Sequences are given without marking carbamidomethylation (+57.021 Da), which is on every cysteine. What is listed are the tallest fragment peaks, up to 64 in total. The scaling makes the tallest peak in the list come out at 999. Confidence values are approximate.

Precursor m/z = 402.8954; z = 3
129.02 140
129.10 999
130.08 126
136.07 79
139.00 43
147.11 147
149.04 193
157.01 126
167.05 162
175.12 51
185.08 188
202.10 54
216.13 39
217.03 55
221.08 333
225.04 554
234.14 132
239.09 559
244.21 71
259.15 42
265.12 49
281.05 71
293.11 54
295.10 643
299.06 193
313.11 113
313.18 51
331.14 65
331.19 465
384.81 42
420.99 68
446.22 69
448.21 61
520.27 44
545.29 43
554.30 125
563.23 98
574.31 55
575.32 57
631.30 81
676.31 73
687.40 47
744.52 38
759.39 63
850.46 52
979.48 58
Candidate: VKEYLKDPSK 0.99
Calculated mass: 1205.6656 Da
Error: -1.0 ppm
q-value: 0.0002
Neutral mass: 1205.664 Da
Annotated peaks: 147.11 is y1 | 234.14 is y2 | 331.19 is y3 | 446.22 is y4 | 574.31 is y5 | 687.40 is y6 | 850.46 is y7 | 554.30 is y9^2+ | 520.27 is b4 | 129.10 is y1-H2O | 130.08 is y1-NH3 | 216.13 is y2-H2O | 313.18 is y3-H2O | 545.29 is y9-H2O^2+ | 136.07 is immonium Y

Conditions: The biological material was derived from Arabidopsis thaliana. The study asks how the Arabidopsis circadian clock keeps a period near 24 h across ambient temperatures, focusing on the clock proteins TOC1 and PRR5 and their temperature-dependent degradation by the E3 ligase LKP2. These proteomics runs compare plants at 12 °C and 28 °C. Protease: trypsin. Instrument: Orbitrap Exploris 480 (fragmentation by HCD).